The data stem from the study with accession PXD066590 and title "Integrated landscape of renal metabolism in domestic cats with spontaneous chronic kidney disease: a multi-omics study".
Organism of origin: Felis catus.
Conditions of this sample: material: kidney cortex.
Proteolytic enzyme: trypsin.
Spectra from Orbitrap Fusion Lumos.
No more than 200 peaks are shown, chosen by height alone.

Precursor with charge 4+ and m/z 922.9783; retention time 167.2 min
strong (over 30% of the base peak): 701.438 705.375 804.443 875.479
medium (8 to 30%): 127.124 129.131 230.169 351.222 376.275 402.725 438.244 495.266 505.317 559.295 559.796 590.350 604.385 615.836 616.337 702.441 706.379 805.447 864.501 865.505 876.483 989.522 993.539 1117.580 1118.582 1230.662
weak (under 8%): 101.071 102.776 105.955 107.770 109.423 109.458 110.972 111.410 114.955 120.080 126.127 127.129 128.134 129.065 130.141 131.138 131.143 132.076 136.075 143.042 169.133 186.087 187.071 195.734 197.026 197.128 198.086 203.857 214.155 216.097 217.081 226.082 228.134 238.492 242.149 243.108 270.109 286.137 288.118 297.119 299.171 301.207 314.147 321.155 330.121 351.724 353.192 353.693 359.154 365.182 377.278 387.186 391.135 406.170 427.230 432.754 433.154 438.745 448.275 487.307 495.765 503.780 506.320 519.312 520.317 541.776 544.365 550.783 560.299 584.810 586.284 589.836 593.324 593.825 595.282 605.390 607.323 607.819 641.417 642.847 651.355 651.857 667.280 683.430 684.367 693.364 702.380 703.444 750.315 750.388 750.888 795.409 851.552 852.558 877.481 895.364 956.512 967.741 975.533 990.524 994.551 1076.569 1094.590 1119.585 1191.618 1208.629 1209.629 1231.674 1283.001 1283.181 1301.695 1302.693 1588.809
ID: (+229.16)-AFAADVANQLATDAVQIFGGSGFNTEYPVEK(+229.16)
Probability: 0.99
Alternatives: none
Mods: a TMT 6/10/11-plex tag on the N-terminus and a TMT 6/10/11-plex tag on K31; Calculated mass: 3687.8826 Da; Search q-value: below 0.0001; Species: Felis catus; Order not fixed by the main ion series: T12-A14, V15-F23
Identified fragments: 101.071 = imm(Q), 120.080 = imm(F), 126.127 = reporter ion, 127.124 = reporter ion, 127.129 = reporter ion, 128.134 = reporter ion, 129.131 = reporter ion, 130.141 = reporter ion, 131.138 = reporter ion, 131.143 = reporter ion, 136.075 = imm(Y), 169.133 = int. PV-CO, 186.087 = int. AN, 187.071 = int. AD, 197.128 = int. PV, 198.086 = int. NT-H2O, 214.155 = int. QL-CO, 216.097 = int. NT, 217.081 = int. TD, 228.134 = int. VQ, 230.169 = intact tag, 242.149 = int. QL, 243.108 = int. NQ, 270.109 = int. ATD-H2O, 286.137 = int. ADV, 288.118 = int. ATD, 299.171 = int. AVQ, 301.207 = b1+, 314.147 = int. ANQ, 351.222 = y4++, 351.724 = y4++ isotope, 359.154 = int. ATDA, 376.275 = y1+, 377.278 = y1+ isotope, 387.186 = int. TDAV, 406.170 = int. SGFN, 427.230 = int. ANQL, 432.754 = y5++, 448.275 = b2+, 487.307 = y2-H2O+, 505.317 = y2+, 506.320 = y2+ isotope, 519.312 = b3+, 520.317 = b3+ isotope, 590.350 = b4+, 604.385 = y3+, 605.390 = y3+ isotope, 683.430 = y4-H2O+, 701.438 = y4+, 702.441 = y4+ isotope, 703.444 = y4+ 2nd isotope, 705.375 = b5+, 706.379 = b5+ isotope, 804.443 = b6+, 805.447 = b6+ isotope, 864.501 = y5+, 865.505 = y5+ isotope, 875.479 = b7+, 876.483 = b7+ isotope, 877.481 = b7+ 2nd isotope, 975.533 = y6-H2O+, 989.522 = b8+, 990.524 = b8+ isotope, 993.539 = y6+, 994.551 = y6+ isotope, 1094.590 = y7+, 1117.580 = b9+, 1118.582 = b9+ isotope, 1119.585 = b9+ 2nd isotope, 1208.629 = y8+, 1209.629 = y8+ isotope, 1230.662 = b10+, 1231.674 = b10+ isotope, 1301.695 = b11+, 1302.693 = b11+ isotope, 1588.809 = b14+